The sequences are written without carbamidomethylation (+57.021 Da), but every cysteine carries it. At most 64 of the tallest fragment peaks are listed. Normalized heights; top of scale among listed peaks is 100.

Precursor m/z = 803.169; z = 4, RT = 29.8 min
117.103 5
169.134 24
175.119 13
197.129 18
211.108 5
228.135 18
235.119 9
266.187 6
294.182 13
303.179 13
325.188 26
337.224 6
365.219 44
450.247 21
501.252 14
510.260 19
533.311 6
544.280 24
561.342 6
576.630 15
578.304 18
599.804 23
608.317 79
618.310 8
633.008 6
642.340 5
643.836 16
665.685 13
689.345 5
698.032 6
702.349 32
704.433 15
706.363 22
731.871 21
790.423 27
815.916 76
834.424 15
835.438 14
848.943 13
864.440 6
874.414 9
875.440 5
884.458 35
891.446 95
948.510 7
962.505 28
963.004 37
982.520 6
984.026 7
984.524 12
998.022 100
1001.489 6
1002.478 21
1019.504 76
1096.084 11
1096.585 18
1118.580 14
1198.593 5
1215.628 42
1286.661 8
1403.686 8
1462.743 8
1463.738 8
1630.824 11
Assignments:
m/z 175.119: y1 +R
m/z 303.179: y2 +Q
m/z 450.247: y3 +F
m/z 578.304: y4 +Q
m/z 706.363: y5 +Q
m/z 834.424: y6 +Q
m/z 891.446: y7 +G
m/z 1019.504: y8 +Q
m/z 510.260: y8^2
m/z 1118.580: y9 +V
m/z 1215.628: y10 +P
m/z 608.317: y10^2
m/z 1286.661: y11 +A
m/z 643.836: y11^2
m/z 790.423: y14^2 +PPV
m/z 228.135: b2 +VQ
m/z 325.188: b3 +P
m/z 1462.743: b14
m/z 731.871: b14^2
m/z 1630.824: b16 +PA
m/z 815.916: b16^2
m/z 544.280: b16^3
m/z 864.440: b17^2 +P
m/z 576.630: b17^3
m/z 962.505: b19^2 +PV
m/z 998.022: b20^2 +A
m/z 665.685: b20^3
m/z 698.032: b21^3 +P
m/z 1096.084: b22^2 +V
m/z 835.438: b25^3 +QGQ
m/z 689.345: y5-NH3
m/z 874.414: y7-NH3
m/z 1002.478: y8-NH3
m/z 1198.593: y10-NH3
m/z 599.804: y10-NH3^2
m/z 211.108: b2-NH3
m/z 169.134: int(PV-CO)
m/z 197.129: int(PV)
m/z 235.119: int(PH)
m/z 294.182: int(PPV)
m/z 365.219: int(APPV)
m/z 533.311: int(PAPPVA)
m/z 561.342: int(PPVAPV)
m/z 963.004: b19^2 13C
m/z 1096.585: b22^2 13C
m/z 1463.738: b14 13C
Interpretation: VQPHGGQVVQSHAHPAPPVAPVQGQQQFQR, probability 0.99
Modified residues: none
Share of listed intensity explained: 85%
Bond coverage: 16 of 29
From protein: Paired amphipathic helix protein Sin3a (SIN3A, Q96ST3)
Protein positions: 91-120
Taxon: Homo sapiens
Observed mass: 3208.647 Da

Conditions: Material from Homo sapiens was analysed. Acquired with HCD fragmentation.